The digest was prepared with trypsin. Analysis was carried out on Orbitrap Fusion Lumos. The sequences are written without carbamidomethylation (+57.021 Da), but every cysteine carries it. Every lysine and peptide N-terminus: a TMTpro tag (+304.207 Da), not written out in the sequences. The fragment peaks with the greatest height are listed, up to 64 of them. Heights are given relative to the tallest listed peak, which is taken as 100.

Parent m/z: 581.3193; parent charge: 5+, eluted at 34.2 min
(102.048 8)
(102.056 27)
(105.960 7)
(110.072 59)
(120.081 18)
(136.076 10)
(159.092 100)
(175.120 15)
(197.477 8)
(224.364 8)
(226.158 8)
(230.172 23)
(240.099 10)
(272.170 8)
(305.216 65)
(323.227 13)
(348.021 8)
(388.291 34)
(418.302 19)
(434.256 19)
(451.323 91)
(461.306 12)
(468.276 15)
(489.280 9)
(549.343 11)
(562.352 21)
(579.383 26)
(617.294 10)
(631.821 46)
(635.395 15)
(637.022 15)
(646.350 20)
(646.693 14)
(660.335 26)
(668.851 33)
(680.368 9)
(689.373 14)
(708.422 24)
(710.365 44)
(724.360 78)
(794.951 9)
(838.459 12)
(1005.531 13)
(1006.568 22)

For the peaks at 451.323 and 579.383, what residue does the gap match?
Gap of 128.060 observed, consistent with residue mass 128.059 for glutamine (Q).

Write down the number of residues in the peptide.
Length: 15 residues.

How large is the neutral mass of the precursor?
2901.560 Da; that is (m/z − 1.00728) times 5.

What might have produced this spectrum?
LWREEEDGQWKEEQK (99%)

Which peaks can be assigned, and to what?
451.323: y1, 579.383: y2, 708.422: y3, 635.395: y5²⁺, 418.302: b1, 631.821: b7²⁺, 660.335: b8²⁺, 724.360: b9²⁺, 689.373: b11³⁺, 562.352: y2-NH3, 102.056: imm(E), 159.092: imm(W), 305.216: whole tag

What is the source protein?
Protein SEC13 homolog (Sec13, Q9D1M0), residues 193 to 207.

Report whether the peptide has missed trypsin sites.
missed=2; after R3 and K11.

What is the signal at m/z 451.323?
The peak at m/z 451.323 is the ion y1, which here means the last residue (K), charge 1+.

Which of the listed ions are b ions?
b1, b7, b8, b9 and b11.